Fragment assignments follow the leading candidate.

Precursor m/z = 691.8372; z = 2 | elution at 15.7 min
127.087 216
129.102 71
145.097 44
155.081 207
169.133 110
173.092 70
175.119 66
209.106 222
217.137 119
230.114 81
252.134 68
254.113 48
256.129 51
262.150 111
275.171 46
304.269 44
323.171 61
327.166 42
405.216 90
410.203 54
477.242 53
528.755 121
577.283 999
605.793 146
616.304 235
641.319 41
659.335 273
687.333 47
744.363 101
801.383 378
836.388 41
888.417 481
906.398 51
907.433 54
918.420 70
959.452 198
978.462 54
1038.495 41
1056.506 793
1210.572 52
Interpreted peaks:
175.119,y1
262.150,y2
616.304,y5
687.333,y6
744.363,y7
801.383,y8
888.417,y9
959.452,y10
1056.506,y11
528.755,y11 2+
577.283,y12 2+
1210.572,y13
605.793,y13 2+
173.092,b2
230.114,b3
327.166,b4
1038.495,y11-H2O
155.081,b2-H2O
477.242,b6-H2O
145.097,a2
252.134,int(GPP)
256.129,int(PAS)
323.171,int(AGPP)
410.203,int(PPASG)
Proposed sequence: TAGPPASGGAPQESR
Conf.: firm
Formula: C56H91N19O22 | Calculated monoisotopic mass: 1381.6586 Da | Error: +0.9 ppm | Backbone bonds with an ion: 11 of 14 | Protein match: Leucine-rich repeat protein LRR1 (TGGT1_267550, S7VW23) | Protein's organism: Toxoplasma gondii | Precursor neutral mass: 1381.660 Da | Order not fixed by the main ion series: T1-A2, P11-E13

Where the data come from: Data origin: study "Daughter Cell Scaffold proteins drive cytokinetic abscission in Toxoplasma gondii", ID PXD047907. Source species: Toxoplasma gondii GT1. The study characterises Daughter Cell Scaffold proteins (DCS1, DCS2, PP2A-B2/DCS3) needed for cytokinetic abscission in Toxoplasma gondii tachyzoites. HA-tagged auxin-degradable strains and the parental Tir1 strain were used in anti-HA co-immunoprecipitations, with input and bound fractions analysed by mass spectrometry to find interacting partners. Recorded for this sample: material: tachyzoites. Proteins were digested with trypsin. Instrument | Q Exactive.